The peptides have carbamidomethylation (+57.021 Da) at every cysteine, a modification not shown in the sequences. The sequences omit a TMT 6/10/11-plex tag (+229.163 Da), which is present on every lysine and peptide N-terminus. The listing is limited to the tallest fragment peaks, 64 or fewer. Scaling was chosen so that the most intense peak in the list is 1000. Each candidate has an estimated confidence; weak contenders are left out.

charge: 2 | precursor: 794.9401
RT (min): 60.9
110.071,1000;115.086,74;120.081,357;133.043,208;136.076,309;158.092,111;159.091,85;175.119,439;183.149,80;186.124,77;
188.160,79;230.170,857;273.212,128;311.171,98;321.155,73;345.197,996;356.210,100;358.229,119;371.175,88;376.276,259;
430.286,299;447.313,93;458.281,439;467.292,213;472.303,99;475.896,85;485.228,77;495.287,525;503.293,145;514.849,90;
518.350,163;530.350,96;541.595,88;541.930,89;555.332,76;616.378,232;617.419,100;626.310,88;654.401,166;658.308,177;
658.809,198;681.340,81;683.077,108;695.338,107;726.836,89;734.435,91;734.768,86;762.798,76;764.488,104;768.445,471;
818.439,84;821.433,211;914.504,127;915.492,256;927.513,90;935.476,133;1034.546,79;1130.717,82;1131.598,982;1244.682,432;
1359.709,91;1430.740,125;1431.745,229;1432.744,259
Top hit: DIPVNPLCIYR
Conf.: 99%
Could also be: none found
Modifications: only the fixed ones; Molecular formula: C69[13C]4H118N17[15N]O19S; Calculated mass: 1587.8646 Da; Bonds covered: 6 of 10; Protein: Antithrombin-III (Serpinc1, P32261); Location: 47-57; Order not shown by the fragments: P6-Y10
Annotated peaks: 175.119 y1 | 821.433 y6 | 935.476 y7 | 1034.546 y8 | 1131.598 y9 | 1244.682 y10 | 345.197 b1 | 458.281 b2 | 555.332 b3 | 654.401 b4 | 768.445 b5 | 158.092 y1-NH3 | 321.155 y2-NH3 | 430.286 a2 | 311.171 internal PVN | 371.175 internal PLC | 681.340 internal PVNPLC | 133.043 immonium C(cam) | 136.076 immonium Y | 230.170 tag ion
Probable second peptide in the scan: AGHPFM[Oxidation]WNEHLGYVLTCPSNLGTGLR (4+), giving 358.229 b2 | 495.287 b3 | 503.293 y5 | 616.378 y6 | 914.504 y9

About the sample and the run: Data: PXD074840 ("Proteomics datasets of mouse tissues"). This one is from Mus musculus. Recorded for this sample: strain: C57BL/6N; sex: male and female mixed in TMT set. The peptides result from digestion with trypsin. The instrument was Orbitrap Exploris 240, and the fragmentation method was HCD.